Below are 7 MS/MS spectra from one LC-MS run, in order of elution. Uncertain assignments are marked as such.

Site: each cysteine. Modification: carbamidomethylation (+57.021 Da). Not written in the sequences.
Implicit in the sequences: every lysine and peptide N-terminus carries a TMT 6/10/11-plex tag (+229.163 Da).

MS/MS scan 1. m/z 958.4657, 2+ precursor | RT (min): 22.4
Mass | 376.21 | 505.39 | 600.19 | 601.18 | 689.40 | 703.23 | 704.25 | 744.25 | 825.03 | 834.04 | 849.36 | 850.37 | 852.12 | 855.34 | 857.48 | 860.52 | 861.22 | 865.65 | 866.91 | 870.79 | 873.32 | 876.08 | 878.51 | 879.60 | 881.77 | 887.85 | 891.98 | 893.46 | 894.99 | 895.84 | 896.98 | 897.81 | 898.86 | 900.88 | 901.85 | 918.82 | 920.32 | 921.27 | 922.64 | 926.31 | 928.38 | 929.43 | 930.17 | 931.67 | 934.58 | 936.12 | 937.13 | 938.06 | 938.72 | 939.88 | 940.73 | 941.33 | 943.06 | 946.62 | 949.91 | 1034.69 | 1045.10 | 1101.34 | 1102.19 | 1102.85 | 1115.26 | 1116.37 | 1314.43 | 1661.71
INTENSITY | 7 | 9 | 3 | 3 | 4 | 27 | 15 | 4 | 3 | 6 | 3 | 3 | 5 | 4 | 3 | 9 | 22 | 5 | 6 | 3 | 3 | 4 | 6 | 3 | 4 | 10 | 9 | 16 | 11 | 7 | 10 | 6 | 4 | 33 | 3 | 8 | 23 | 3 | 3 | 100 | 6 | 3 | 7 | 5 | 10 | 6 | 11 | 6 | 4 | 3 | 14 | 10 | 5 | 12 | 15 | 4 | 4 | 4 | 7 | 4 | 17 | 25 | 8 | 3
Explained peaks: y2 or b3 at 505.39 | y4 at 703.23 | y4 iso1 at 704.25 | b6 at 744.25 | y6-H3PO4 at 857.48 | y7 at 1115.26 | y10 at 1314.43
Best match: SSTPAAGCAT[+79.9663]PTEK
Match confidence: 0.75
Runners-up: SST[+79.9663]PAAGCATPTEK (confidence 0.05)
The fragments leave the site open.
Precursor neutral mass: 1914.917 Da

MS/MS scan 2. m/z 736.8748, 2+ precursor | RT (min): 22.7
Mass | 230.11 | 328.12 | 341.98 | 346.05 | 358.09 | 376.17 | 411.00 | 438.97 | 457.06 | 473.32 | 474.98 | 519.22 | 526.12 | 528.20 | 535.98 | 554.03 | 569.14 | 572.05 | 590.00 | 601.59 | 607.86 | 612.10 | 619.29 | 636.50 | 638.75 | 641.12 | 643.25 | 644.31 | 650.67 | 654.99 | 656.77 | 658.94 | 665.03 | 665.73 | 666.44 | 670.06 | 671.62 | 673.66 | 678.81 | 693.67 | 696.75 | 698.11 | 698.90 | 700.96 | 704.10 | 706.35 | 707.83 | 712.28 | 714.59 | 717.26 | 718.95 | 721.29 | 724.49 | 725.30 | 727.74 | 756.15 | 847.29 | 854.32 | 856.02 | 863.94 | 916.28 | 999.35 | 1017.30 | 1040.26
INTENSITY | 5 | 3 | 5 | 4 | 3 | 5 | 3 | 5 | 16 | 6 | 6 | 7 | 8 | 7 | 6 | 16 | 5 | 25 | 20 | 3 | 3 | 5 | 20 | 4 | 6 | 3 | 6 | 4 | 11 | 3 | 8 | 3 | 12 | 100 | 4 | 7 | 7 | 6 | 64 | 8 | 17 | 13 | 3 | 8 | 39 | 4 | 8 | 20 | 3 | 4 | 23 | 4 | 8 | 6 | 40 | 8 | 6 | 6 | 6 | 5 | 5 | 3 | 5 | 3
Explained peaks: y1 at 376.17 | b3-H3PO4 at 528.20 | y3 at 619.29 | b4-H2O at 721.29 | precursor-H2O 2+ at 727.74 | b5 at 854.32 | b7-H3PO4 at 999.35
Best match: QTS[+79.9663]LDNEK
Match confidence: 0.50
Runners-up: QT[+79.9663]SLDNEK (confidence 0.40)
The fragments leave the site open.
Precursor neutral mass: 1471.735 Da

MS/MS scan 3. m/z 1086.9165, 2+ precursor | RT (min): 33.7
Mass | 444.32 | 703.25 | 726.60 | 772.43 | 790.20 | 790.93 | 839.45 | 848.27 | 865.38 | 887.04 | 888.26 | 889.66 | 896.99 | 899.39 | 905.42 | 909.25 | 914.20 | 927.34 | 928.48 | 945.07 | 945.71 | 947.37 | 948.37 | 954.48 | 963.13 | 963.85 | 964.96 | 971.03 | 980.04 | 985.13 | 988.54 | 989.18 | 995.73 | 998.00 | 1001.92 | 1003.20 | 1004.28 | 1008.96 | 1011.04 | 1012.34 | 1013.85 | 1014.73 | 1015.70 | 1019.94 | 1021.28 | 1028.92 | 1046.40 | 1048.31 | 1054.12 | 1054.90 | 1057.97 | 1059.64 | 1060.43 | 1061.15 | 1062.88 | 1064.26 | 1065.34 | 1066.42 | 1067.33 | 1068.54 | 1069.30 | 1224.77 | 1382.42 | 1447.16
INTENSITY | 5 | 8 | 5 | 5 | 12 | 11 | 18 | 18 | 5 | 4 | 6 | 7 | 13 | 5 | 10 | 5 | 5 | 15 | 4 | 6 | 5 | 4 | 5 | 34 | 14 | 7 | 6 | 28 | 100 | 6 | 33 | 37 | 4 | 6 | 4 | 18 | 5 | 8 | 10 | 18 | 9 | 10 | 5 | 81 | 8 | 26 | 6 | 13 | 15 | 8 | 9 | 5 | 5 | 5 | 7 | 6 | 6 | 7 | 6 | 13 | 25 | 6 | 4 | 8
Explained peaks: b2 at 444.32 | b5 at 703.25 | b6-H2O at 772.43 | b13-H3PO4 2+ at 790.93 | b14-H3PO4 2+ at 848.27 | y15 2+ at 865.38 | b7 at 927.34 | b7 iso1 at 928.48 | b16 2+ at 1012.34 | b8 at 1014.73 | b8 iso1 at 1015.70 | y9-H3PO4 at 1061.15
Best match: TLSTASHSS[+79.9663]S[+79.9663]NSEDTEM
Match confidence: 0.30
Runners-up: TLSTASHSS[+79.9663]SNS[+79.9663]EDTEM (confidence 0.10); TLSTASHSSS[+79.9663]NS[+79.9663]EDTEM (confidence 0.10); TLSTAS[+79.9663]HSS[+79.9663]SNSEDTEM (confidence 0.05)
The fragments leave the site open.
Precursor neutral mass: 2171.818 Da

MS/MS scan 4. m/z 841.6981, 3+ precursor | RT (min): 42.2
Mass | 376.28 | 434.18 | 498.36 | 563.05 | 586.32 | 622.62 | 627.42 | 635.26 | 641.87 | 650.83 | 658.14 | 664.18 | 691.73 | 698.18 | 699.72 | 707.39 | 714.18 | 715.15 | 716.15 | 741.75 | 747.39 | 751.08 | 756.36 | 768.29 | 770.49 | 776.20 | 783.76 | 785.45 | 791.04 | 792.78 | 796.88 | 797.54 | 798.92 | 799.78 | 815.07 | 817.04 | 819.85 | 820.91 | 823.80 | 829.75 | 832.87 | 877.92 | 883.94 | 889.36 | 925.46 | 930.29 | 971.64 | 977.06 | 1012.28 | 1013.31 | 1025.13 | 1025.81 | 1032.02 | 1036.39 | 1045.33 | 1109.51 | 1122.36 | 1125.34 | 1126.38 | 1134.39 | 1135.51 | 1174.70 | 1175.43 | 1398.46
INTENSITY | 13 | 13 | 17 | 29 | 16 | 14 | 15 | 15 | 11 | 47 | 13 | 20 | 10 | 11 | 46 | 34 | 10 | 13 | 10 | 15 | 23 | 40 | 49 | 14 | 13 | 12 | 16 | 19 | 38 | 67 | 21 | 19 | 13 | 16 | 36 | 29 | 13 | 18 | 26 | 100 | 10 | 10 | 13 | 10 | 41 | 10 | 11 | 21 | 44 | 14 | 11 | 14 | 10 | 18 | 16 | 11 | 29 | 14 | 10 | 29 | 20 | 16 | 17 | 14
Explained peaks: y6 2+ at 376.28 | y3 at 434.18 | y4 at 563.05 | b10-H3PO4 2+ at 650.83 | y5 at 664.18 | b10 2+ at 699.72 | b11-H3PO4 2+ at 707.39 | b4 or y13 2+ at 714.18 | b11-H2O 2+ at 747.39 | y6 at 751.08 | b11 2+ at 756.36 | b12-H2O 2+ at 791.04 | y14 2+ at 797.54 | b12 2+ at 799.78 | b14-H2O 2+ at 877.92 | y8 at 925.46 | b6 or b15 2+ at 930.29 | y9 at 1012.28 | y9 iso1 at 1013.31 | b17-H2O 2+ at 1036.39 | b17 2+ at 1045.33 | b18 2+ at 1109.51 | y10 at 1125.34 | y10 iso1 at 1126.38 | b10 at 1398.46
Best match: IQQDSES[+79.9663]GDELSSSSTEQMR
Match confidence: 0.55
Runners-up: IQQDS[+79.9663]ESGDELSSSSTEQMR (confidence 0.40)
The fragments leave the site open.
Precursor neutral mass: 2522.072 Da

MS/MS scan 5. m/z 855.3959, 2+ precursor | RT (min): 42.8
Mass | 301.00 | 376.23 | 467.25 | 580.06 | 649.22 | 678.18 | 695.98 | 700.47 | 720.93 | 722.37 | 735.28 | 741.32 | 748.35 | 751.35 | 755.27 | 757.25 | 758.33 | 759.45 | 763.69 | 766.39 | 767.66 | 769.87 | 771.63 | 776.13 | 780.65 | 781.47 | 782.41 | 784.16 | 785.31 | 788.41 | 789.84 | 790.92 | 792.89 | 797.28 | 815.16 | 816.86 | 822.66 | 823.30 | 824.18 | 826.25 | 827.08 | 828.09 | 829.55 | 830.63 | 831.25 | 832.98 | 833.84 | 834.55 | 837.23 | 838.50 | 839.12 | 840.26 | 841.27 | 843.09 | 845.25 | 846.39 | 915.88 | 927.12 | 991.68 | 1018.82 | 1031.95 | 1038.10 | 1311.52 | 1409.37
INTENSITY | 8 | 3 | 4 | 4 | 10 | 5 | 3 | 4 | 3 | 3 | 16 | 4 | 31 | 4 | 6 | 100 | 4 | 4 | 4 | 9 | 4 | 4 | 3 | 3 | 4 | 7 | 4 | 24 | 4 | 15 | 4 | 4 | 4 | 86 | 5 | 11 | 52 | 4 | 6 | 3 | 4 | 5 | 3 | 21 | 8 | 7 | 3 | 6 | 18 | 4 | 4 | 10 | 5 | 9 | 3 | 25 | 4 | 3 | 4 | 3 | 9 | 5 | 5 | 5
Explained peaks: b1 at 301.00 | y1 at 376.23 | b3-H3PO4 at 467.25 | b4-H3PO4 at 580.06 | y4 at 649.22 | b4 at 678.18 | precursor-H2O 2+ at 846.39 | y10-H3PO4 at 1311.52 | y10 at 1409.37
Best match: APS[+79.9663]LTS[+79.9663]DSEGK
Match confidence: 0.65
Runners-up: APS[+79.9663]LTSDS[+79.9663]EGK (confidence 0.15); APS[+79.9663]LT[+79.9663]SDSEGK (confidence 0.10)
The fragments leave the site open.
Precursor neutral mass: 1708.777 Da

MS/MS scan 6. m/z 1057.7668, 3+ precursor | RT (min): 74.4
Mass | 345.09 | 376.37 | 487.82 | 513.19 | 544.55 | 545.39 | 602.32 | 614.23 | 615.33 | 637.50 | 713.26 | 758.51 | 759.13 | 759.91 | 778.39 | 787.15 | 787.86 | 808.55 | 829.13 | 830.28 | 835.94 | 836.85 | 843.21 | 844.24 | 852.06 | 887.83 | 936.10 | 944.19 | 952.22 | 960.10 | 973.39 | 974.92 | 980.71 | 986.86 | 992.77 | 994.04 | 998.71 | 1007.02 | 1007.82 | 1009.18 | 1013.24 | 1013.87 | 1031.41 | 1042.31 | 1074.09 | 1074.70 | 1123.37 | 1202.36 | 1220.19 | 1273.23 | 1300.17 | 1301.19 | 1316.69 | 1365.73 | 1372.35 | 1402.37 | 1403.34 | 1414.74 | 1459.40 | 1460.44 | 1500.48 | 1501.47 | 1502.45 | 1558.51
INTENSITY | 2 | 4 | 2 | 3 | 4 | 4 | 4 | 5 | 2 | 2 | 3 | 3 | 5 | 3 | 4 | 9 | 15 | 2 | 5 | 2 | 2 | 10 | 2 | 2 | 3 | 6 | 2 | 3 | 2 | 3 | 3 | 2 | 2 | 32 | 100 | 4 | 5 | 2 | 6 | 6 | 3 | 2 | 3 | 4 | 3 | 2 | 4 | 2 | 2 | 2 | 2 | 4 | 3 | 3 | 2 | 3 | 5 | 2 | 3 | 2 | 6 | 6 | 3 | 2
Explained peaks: b1 at 345.09 | y1 at 376.37 | y2 at 513.19 | y3 at 614.23 | y3 iso1 at 615.33 | y4 at 713.26 | y12-H3PO4 2+ at 787.15 | y12 2+ at 836.85 | y6 at 973.39 | y17-H3PO4 2+ at 1074.09 | b9-H3PO4 at 1202.36 | b11-H3PO4 at 1402.37 | b12-H3PO4 at 1459.40 | b12-H3PO4 iso1 at 1460.44 | b11 at 1500.48 | b11 iso1 at 1501.47
Best match: DGS[+79.9663]EQTDEEAEGPFS[+79.9663]DDEMVTHK
Match confidence: 0.65
Runners-up: DGSEQT[+79.9663]DEEAEGPFS[+79.9663]DDEMVTHK (confidence 0.30)
The fragments leave the site open.
Precursor neutral mass: 3170.279 Da

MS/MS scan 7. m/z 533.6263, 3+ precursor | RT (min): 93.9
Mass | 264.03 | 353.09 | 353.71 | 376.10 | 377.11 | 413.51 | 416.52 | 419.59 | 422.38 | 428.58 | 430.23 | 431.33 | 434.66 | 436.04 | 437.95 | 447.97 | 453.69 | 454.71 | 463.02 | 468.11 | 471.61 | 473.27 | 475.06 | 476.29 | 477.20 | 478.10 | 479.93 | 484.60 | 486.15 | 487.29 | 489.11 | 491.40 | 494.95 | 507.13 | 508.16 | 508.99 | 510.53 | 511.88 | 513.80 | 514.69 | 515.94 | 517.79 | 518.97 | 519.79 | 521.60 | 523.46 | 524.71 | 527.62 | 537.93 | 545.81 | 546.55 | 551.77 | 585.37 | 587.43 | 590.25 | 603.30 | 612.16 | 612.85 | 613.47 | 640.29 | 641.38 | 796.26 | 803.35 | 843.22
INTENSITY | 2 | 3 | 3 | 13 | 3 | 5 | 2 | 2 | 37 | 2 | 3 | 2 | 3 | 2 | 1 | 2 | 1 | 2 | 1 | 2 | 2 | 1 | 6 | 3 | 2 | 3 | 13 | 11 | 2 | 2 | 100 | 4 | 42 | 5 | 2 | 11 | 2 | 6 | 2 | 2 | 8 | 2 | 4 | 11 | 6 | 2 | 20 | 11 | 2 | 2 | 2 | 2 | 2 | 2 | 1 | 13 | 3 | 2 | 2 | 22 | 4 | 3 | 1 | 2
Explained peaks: y4 2+ at 353.09 | y1 at 376.10 | y1 iso1 at 377.11 | b2 at 430.23 | y6 2+ at 479.93 | y2-H2O at 489.11 | y2 at 507.13 | y2 iso1 at 508.16 | y8 2+ at 585.37 | b9-H2O 2+ at 603.30 | b4 at 640.29 | b4 iso1 at 641.38 | b6-H3PO4 at 796.26
Best match: SLPLSS[+79.9663]PTMK
Match confidence: 0.80
Runners-up: SLPLS[+79.9663]SPTMK (confidence 0.20)
The fragments leave the site open.
Precursor neutral mass: 1597.857 Da

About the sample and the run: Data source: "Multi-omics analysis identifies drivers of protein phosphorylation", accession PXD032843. The sample originates from Mus musculus. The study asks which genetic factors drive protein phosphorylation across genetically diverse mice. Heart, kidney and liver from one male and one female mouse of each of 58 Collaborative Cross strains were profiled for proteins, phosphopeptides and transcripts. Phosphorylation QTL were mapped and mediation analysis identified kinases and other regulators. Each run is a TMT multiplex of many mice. Conditions of this sample: strain: Collaborative Cross strains (mixed in multiplex); material: liver; treatment: fasted 6 hours; extract: Fe-NTA phosphopeptide enrichment; multiplexed samples: male and female mice of 58 Collaborative Cross strains plus pooled reference. Enzymatic digestion was performed using trypsin. The spectra were recorded with CID fragmentation. Expect fragment mass errors of up to 0.5 m/z.